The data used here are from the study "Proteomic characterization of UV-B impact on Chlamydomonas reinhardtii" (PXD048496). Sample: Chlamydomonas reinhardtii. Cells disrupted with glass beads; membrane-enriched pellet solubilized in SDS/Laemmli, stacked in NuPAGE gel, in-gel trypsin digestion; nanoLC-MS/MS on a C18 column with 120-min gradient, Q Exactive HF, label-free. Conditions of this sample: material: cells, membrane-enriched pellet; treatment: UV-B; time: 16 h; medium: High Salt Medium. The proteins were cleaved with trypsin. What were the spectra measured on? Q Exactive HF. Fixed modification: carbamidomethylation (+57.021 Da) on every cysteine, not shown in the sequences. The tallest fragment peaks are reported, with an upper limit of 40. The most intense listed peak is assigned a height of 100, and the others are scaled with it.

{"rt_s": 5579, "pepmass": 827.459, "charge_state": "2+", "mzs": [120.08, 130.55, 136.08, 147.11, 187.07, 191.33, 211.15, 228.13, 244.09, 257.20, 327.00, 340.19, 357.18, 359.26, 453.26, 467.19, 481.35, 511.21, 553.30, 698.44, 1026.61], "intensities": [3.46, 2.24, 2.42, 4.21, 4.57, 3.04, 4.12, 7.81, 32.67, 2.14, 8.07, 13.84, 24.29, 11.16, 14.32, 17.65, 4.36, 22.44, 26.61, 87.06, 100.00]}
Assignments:
m/z 147.11: y1+ +K
m/z 359.26: y3+ +LV
m/z 698.44: y6+ +PIE
m/z 187.07: b2+ +(+27.99)-TG
m/z 244.09: b3+ +G
m/z 357.18: b4+ +L
m/z 511.21: b6-H2O+
m/z 211.15: int. LP
m/z 228.13: int. GGL
m/z 340.19: int. PIE
Best hit: (+27.99)-TGGLGDVTGGLPIELVK
Match probability: 0.40